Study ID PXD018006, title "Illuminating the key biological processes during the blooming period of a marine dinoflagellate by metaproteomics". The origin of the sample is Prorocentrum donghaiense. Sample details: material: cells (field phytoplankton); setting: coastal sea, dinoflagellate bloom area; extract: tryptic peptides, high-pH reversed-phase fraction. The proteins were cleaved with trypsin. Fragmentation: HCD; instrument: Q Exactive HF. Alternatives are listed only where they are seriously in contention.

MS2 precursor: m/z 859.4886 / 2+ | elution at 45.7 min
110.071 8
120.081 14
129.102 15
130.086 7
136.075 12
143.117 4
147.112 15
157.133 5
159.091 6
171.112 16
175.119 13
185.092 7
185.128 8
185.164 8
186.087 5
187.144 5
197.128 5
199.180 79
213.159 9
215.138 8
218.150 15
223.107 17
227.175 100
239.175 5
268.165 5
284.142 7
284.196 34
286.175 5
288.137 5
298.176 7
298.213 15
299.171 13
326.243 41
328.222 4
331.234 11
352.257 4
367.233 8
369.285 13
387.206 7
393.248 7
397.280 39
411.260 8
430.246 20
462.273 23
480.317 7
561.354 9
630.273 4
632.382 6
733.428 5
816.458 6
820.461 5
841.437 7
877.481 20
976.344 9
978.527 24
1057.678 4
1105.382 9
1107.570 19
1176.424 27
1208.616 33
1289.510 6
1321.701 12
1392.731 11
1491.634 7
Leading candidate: LIVALTETGSTAVMLAK
Est. probability: 0.99
Other candidates: none
Modifications: none; Share of listed intensity explained: 68%; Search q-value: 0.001; Precursor neutral mass: 1716.963 Da; Order not fixed by the main ion series: A12-V13
Labelled peaks: 129.102 = y1-H2O | 130.086 = y1-NH3 | 143.117 = VA-CO internal | 147.112 = y1 | 157.133 = AL-CO internal | 171.112 = VA internal | 185.128 = AL internal | 185.164 = IV-CO internal | 187.144 = LT-CO internal | 197.128 = LT-H2O internal | 199.180 = a2 | 213.159 = IV internal | 215.138 = LT internal | 218.150 = y2 | 227.175 = b2 | 268.165 = ALT-H2O internal | 284.196 = IVA internal | 286.175 = ALT internal | 326.243 = b3 | 331.234 = y3 | 369.285 = a4 | 397.280 = b4 | 462.273 = y4 | 632.382 = y6 | 733.428 = y7 | 820.461 = y8 | 877.481 = y9 | 978.527 = y10 | 1107.570 = y11 | 1208.616 = y12 | 1321.701 = y13 | 1392.731 = y14